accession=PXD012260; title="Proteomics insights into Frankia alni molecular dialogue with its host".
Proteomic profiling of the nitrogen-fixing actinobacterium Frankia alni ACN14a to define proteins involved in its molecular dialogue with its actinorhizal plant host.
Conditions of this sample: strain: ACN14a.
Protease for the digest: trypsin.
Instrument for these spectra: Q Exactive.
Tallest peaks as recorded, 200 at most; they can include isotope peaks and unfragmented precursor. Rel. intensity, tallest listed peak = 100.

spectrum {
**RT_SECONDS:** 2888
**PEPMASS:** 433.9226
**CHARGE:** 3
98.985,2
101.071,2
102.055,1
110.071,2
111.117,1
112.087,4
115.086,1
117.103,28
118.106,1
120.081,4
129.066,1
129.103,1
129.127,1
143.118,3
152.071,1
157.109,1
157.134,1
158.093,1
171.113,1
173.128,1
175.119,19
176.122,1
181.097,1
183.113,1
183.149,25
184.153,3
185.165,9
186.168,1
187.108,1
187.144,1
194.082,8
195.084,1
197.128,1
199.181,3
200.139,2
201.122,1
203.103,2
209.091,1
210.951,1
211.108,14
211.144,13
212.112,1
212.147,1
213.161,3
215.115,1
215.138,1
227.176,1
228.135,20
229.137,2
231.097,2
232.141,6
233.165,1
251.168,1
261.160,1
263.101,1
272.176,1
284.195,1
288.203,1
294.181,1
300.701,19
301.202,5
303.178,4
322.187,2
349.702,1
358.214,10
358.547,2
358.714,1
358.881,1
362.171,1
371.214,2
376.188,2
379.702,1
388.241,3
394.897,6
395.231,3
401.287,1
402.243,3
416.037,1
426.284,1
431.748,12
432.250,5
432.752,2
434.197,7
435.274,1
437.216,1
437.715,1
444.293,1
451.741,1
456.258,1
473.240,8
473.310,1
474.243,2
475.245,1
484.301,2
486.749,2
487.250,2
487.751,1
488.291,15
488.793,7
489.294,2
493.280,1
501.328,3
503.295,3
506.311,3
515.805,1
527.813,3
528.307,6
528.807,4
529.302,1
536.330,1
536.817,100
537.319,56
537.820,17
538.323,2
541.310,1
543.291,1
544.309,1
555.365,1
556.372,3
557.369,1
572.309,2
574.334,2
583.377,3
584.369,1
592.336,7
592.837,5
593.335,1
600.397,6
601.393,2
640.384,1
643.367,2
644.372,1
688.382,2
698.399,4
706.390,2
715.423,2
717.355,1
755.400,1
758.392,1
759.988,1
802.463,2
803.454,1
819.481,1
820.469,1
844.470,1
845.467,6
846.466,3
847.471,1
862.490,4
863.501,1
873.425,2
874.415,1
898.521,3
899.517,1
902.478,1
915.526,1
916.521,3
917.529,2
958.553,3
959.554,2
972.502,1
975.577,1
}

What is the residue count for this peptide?
A total of 11 residues.

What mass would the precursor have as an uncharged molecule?
Multiplying (m/z − 1.00728) by 3 gives a neutral mass of 1298.746 Da.

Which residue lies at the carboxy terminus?
Arginine [R].

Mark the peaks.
[(175.12, "y1"), (388.24, "y3"), (501.33, "y4"), (251.17, "y4^2"), (600.40, "y5"), (300.70, "y5^2"), (715.42, "y6"), (358.21, "y6^2"), (862.49, "y7"), (431.75, "y7^2"), (975.58, "y8"), (488.29, "y8^2"), (536.82, "y9^2"), (228.14, "b2"), (157.11, "y1-H2O"), (158.09, "y1-NH3"), (371.21, "y3-NH3"), (484.30, "y4-NH3"), (698.40, "y6-NH3"), (349.70, "y6-NH3^2"), (845.47, "y7-NH3"), (958.55, "y8-NH3"), (527.81, "y9-H2O^2"), (528.31, "y9-NH3^2"), (592.34, "y10-NH3^2"), (211.11, "b2-NH3"), (200.14, "a2"), (143.12, "internal LG-CO"), (171.11, "internal LG"), (183.15, "internal PL-CO"), (211.14, "internal PL"), (233.17, "internal LF-CO"), (261.16, "internal LF"), (263.10, "internal FD"), (362.17, "internal FDV"), (376.19, "internal LFD"), (426.28, "internal VLGR"), (473.24, "internal PLFD"), (572.31, "internal PLFDV"), (101.07, "immonium Q"), (112.09, "immonium R-NH3"), (120.08, "immonium F"), (176.12, "y1+i"), (184.15, "internal PL-CO+i"), (212.11, "b2-NH3+i"), (212.15, "internal PL+i"), (229.14, "b2+i"), (301.20, "y5^2+i"), (358.71, "y6^2+i"), (432.25, "y7^2+i"), (432.75, "y7^2+2i"), (474.24, "internal PLFD+i"), (475.25, "internal PLFD+2i"), (488.79, "y8^2+i"), (489.29, "y8^2+2i"), (528.81, "y9-NH3^2+i"), (537.32, "y9^2+i"), (537.82, "y9^2+2i"), (538.32, "y9^2+3i"), (592.84, "y10-NH3^2+i"), (593.34, "y10-NH3^2+2i"), (846.47, "y7-NH3+i"), (847.47, "y7-NH3+2i"), (959.55, "y8-NH3+i")]

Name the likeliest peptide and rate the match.
#1 VQPLFDVLGRR (almost certain)
Another precursor seems to contribute: VLIVDDHALFR, 3+, precursor 433.25. Ions: b2 213.16, y2 322.19, y3 435.27, y4 506.31, y5 643.37, y6 758.39, y7 873.43